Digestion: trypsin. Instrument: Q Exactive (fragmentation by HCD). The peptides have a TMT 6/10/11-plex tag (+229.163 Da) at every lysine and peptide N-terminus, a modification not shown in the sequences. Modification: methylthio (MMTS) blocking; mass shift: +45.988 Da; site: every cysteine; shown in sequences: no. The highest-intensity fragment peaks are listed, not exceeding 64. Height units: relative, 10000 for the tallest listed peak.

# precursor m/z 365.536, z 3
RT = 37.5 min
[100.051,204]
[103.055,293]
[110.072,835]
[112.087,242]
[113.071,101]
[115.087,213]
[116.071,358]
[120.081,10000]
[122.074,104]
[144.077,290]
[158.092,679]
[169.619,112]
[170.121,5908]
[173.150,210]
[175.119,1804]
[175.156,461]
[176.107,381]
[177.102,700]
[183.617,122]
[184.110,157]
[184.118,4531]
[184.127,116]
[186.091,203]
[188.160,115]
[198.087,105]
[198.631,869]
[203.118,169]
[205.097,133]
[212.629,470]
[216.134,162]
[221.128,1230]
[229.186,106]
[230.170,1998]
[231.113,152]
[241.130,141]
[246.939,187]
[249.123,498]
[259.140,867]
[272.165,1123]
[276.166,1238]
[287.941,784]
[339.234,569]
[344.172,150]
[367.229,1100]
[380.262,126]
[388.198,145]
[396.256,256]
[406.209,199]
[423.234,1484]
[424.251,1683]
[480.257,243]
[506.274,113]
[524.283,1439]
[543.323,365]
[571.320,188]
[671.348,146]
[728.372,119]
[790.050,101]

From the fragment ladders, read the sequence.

The precursor is at m/z 365.536, its charge is 3+, and its neutral mass is 1093.586 Da.

y fragments, read from the C-terminus, starting with one water and one proton (19.018):
y1 175.119: +156.101 = R
y2 276.166: +101.047 = T
y3 423.234: +147.068 = F
y4 524.283: +101.049 = T
y5 671.348: +147.065 = F
y6 728.372: +57.024 = G
Whole peptide (MH+) minus the last y ion: 366.22 = H with the terminal +229.16

For the b series, read from the N-terminus and start from a proton (1.007):
b1 367.229: +366.222 = H with the terminal +229.16
b2 424.251: +57.022 = G
b3 571.320: +147.069 = F

Result: HGFTFTR, 1093.587 Da (calculated).

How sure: 99%
Ion assignments:
y1	175.119
y2	276.166
y3	423.234
y4	524.283
y5	671.348
y6	728.372
b1	367.229
b1^2+	184.118
b2	424.251
b2^2+	212.629
b3	571.320
y1-NH3	158.092
y2-NH3	259.140
y3-NH3	406.209
y3-H2O^2+	203.118
y4-H2O	506.274
a1	339.234
a2	396.256
a3	543.323
internal GF-CO	177.102
internal GF	205.097
internal FT-CO	221.128
internal FT-H2O	231.113
internal FT	249.123
imm(H)	110.072
imm(R-NH3)	112.087
imm(F)	120.081
tag ion	230.170